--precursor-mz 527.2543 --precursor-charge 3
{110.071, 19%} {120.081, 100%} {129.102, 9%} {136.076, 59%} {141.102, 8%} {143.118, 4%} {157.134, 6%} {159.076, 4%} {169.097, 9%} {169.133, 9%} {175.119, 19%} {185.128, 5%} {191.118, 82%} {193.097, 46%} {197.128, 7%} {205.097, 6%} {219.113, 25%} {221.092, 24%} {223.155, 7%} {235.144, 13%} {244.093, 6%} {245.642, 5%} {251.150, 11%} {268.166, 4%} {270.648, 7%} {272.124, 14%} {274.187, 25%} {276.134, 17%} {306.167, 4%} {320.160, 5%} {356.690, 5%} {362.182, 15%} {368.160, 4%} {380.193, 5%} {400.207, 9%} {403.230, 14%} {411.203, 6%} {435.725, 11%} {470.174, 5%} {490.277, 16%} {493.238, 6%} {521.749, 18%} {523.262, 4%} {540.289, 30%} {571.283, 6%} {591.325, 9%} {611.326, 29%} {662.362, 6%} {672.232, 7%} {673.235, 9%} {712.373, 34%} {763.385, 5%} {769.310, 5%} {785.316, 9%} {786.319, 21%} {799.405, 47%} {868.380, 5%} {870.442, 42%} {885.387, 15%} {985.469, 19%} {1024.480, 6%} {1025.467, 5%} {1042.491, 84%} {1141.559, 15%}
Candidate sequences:
1. AFGYVGDASTAHEVR, probability 99%
Precursor mass error: -1.0 ppm; Bonds covered: 13 of 14; Precursor neutral mass: 1578.741 Da; Termini: one end was not made by the enzyme; Stretches of unproven order: A1-F2
Peaks accounted for: 110.071 = Imm-H | 120.081 = Imm-F | 136.076 = Imm-Y | 159.076 = int(AS) | 175.119 = y1 | 191.118 = a2 | 193.097 = int(GY-CO) | 205.097 = int(FG) | 219.113 = b2 | 221.092 = int(GY) | 244.093 = int(GDA) | 270.648 = y4++ | 272.124 = int(VGD) | 274.187 = y2 | 276.134 = b3 | 306.167 = y5++ | 320.160 = int(GYV) | 356.690 = y6++ | 368.160 = int(FGY) | 400.207 = y7++ | 403.230 = y3 | 435.725 = y8++ | 493.238 = y9++ | 521.749 = y10++ | 523.262 = y4-NH3 | 540.289 = y4 | 571.283 = y11++ | 611.326 = y5 | 712.373 = y6 | 799.405 = y7 | 868.380 = b9 | 870.442 = y8 | 985.469 = y9 | 1024.480 = y10-H2O | 1025.467 = y10-NH3 | 1042.491 = y10 | 1141.559 = y11

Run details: The biological material was derived from Scylla paramamosain. The proteins had been digested by trypsin. Note that the data were acquired on Orbitrap Fusion Lumos with HCD fragmentation.